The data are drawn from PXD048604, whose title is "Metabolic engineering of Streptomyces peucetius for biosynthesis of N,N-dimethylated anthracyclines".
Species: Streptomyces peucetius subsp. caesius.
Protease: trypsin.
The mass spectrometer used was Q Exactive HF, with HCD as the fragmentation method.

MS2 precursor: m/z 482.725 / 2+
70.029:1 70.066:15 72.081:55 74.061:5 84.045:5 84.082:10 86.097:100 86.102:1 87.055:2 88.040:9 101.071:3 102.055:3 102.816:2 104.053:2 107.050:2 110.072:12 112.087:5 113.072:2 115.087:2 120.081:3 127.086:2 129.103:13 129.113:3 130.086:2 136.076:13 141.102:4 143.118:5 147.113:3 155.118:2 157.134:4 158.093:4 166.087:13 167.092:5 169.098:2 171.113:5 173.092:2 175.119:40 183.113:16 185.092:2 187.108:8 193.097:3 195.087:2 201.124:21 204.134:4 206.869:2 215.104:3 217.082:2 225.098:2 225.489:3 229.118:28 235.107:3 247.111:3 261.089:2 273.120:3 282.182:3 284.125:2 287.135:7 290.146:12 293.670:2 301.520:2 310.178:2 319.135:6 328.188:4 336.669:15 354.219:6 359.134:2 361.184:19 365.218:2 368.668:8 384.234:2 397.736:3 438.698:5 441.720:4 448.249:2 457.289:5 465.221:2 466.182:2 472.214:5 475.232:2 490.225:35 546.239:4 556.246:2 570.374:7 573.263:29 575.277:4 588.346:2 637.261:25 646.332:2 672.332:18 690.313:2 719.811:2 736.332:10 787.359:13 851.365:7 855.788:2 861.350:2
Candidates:
1. LDVM(ox)EADR (prob. 99%)
PTMs: oxidation on M4 | Elemental formula: C38H65N11O16S | Theoretical neutral mass: 963.4331 Da | Bonds covered: 7 of 7 | Neutral mass: 963.435 Da
Peak labels:
175.119,y1+
290.146,y2+
361.184,y3+
490.225,y4+
637.261,y5+
319.135,y5++
736.332,y6+
368.668,y6++
851.365,y7+
229.118,b2+
328.188,b3+
158.093,y1-NH3+
273.120,y2-NH3+
472.214,y4-H2O+
573.263,y5-CH4SO+
287.135,y5-CH4SO++
672.332,y6-CH4SO+
336.669,y6-CH4SO++
787.359,y7-CH4SO+
310.178,b3-H2O+
201.124,a2+
187.108,internal-DV-CO
215.104,internal-DV
247.111,internal-VM(ox)
72.081,Imm-V
84.045,Imm-E-H2O
86.097,Imm-L/I
88.040,Imm-D
102.055,Imm-E
104.053,Imm-M
112.087,Imm-R-NH3
129.113,Imm-R